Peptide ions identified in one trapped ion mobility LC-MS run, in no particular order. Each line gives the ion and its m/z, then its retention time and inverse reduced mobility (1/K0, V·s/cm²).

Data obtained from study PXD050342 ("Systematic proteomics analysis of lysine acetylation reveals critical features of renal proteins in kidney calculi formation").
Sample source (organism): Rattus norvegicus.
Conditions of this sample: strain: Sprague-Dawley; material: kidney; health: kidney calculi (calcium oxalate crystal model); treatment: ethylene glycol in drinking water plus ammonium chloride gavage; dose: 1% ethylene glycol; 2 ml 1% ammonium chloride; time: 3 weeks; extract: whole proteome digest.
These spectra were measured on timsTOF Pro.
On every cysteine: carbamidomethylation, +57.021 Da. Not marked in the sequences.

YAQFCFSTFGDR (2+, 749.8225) RT 60.2 min; 1/K0 = 1.041
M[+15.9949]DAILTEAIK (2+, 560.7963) RT 42.7 min; 1/K0 = 0.889
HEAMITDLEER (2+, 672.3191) RT 29.3 min; 1/K0 = 1.011
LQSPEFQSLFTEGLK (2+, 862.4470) RT 77.5 min; 1/K0 = 1.134
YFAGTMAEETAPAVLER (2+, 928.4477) RT 58.9 min; 1/K0 = 1.152
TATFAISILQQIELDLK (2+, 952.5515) RT 86.9 min; 1/K0 = 1.203
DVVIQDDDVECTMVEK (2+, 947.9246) RT 47.7 min; 1/K0 = 1.156
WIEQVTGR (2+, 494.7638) RT 29.4 min; 1/K0 = 0.828
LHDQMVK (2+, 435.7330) RT 7.9 min; 1/K0 = 0.833
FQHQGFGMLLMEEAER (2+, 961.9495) RT 65.7 min; 1/K0 = 1.200
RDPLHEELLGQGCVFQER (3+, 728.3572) RT 49.5 min; 1/K0 = 0.917
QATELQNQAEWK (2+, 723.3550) RT 25.5 min; 1/K0 = 1.019
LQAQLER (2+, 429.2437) RT 13.8 min; 1/K0 = 0.801
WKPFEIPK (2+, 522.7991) RT 46.3 min; 1/K0 = 0.879
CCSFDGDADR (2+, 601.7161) RT 11.0 min; 1/K0 = 0.920
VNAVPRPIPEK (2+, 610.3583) RT 18.6 min; 1/K0 = 0.956
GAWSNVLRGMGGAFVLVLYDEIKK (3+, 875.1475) RT 82.6 min; 1/K0 = 1.159
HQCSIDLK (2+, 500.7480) RT 11.2 min; 1/K0 = 0.882
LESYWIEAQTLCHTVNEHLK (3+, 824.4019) RT 68.0 min; 1/K0 = 1.056
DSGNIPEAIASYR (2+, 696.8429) RT 48.3 min; 1/K0 = 1.006
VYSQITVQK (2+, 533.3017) RT 20.3 min; 1/K0 = 0.896
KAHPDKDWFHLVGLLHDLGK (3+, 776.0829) RT 68.8 min; 1/K0 = 1.048
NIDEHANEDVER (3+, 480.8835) RT 9.1 min; 1/K0 = 0.811
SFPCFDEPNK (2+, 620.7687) RT 40.1 min; 1/K0 = 0.927
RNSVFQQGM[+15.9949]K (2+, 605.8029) RT 8.5 min; 1/K0 = 0.932
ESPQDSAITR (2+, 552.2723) RT 10.5 min; 1/K0 = 0.910
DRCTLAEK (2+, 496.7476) RT 7.6 min; 1/K0 = 0.884
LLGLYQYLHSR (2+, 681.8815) RT 58.7 min; 1/K0 = 1.046
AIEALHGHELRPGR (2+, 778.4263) RT 14.1 min; 1/K0 = 1.090
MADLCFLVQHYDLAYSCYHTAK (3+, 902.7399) RT 74.0 min; 1/K0 = 1.144
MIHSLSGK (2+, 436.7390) RT 9.8 min; 1/K0 = 0.816
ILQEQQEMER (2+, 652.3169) RT 16.9 min; 1/K0 = 0.948
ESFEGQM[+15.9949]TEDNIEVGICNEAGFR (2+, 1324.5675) RT 60.1 min; 1/K0 = 1.342
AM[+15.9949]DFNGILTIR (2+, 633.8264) RT 60.8 min; 1/K0 = 0.965
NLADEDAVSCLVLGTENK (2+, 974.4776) RT 66.0 min; 1/K0 = 1.166
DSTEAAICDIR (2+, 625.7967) RT 31.6 min; 1/K0 = 0.939
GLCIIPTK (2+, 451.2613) RT 42.1 min; 1/K0 = 0.810
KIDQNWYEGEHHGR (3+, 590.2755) RT 12.0 min; 1/K0 = 0.871
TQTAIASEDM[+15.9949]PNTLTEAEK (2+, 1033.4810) RT 30.5 min; 1/K0 = 1.188
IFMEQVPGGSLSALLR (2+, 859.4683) RT 79.5 min; 1/K0 = 1.132
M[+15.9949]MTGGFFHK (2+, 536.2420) RT 23.8 min; 1/K0 = 0.887
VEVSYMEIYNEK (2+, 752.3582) RT 50.8 min; 1/K0 = 1.042
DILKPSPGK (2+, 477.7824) RT 13.7 min; 1/K0 = 0.867
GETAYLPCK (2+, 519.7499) RT 21.4 min; 1/K0 = 0.863
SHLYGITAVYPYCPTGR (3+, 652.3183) RT 52.3 min; 1/K0 = 0.937
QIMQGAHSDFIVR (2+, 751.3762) RT 34.5 min; 1/K0 = 1.088
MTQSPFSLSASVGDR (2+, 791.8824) RT 47.0 min; 1/K0 = 1.057
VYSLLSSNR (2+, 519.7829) RT 33.3 min; 1/K0 = 0.908
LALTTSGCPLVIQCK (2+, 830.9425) RT 56.1 min; 1/K0 = 1.097
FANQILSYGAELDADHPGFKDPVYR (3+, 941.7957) RT 66.8 min; 1/K0 = 1.087
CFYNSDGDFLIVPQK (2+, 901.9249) RT 68.6 min; 1/K0 = 1.147
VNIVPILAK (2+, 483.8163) RT 58.7 min; 1/K0 = 0.841
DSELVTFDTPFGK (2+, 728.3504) RT 69.9 min; 1/K0 = 1.023
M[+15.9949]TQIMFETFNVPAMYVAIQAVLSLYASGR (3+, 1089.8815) RT 90.0 min; 1/K0 = 1.152
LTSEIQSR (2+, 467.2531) RT 10.5 min; 1/K0 = 0.817
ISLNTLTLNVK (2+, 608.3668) RT 62.5 min; 1/K0 = 0.965
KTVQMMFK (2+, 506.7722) RT 22.5 min; 1/K0 = 0.869
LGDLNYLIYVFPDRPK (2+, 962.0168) RT 79.3 min; 1/K0 = 1.240
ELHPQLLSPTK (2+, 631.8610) RT 30.4 min; 1/K0 = 0.995
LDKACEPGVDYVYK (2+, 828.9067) RT 30.0 min; 1/K0 = 1.095
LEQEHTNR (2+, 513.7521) RT 5.5 min; 1/K0 = 0.852
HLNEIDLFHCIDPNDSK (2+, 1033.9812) RT 57.2 min; 1/K0 = 1.251
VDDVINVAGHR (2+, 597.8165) RT 22.7 min; 1/K0 = 0.940
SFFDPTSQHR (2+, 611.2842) RT 27.5 min; 1/K0 = 0.931